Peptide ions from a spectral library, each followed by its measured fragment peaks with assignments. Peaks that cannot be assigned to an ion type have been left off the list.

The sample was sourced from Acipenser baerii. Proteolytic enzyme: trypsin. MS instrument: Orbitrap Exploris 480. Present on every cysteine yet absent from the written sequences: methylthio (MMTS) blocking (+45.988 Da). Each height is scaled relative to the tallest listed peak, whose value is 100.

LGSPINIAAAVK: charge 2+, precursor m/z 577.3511
171.11 25 b2
246.18 5 y2
258.14 9 b3
317.22 5 y3
325.19 7 internal PIN
459.29 17 y5
572.38 12 y6
686.42 64 y7
799.50 29 y8
896.56 100 y9
965.57 28 y10-H2O
983.58 14 y10
1022.60 6 y11-H2O
1040.61 28 y11
Est. probability: 0.99

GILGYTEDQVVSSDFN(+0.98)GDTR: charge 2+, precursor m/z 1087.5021
136.08 10 Y immonium
143.12 18 a2
171.11 14 b2
175.12 7 y1
217.08 4 internal DT
228.13 5 internal QV
231.10 3 internal TE
276.17 71 y2
284.20 6 b3
322.14 5 internal GYT
341.22 11 b4
391.20 13 y3
448.21 47 y4
476.29 14 a5
504.28 5 b5
545.23 6 y5-H2O
563.24 27 y5
710.31 44 y6
716.36 4 b7-H2O
734.37 3 b7
825.34 14 y7
912.37 29 y8
959.45 6 b9-H2O
977.46 5 b9
981.39 5 y9-H2O
999.40 100 y9
1058.52 6 b10-H2O
1076.53 8 b10
1098.47 98 y10
1197.54 40 y11
1308.57 11 y12-NH3
1325.60 23 y12
1440.62 32 y13
1569.67 23 y14
1670.71 32 y15
1890.80 7 y17
Est. probability: 0.99

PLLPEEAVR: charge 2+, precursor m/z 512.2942
175.12 5 y1
183.15 41 a2
211.14 50 b2
324.23 6 b3
345.22 4 y3
350.69 11 y6++
474.27 6 y4
700.36 100 y6
813.45 39 y7
926.53 15 y8
Est. probability: 0.99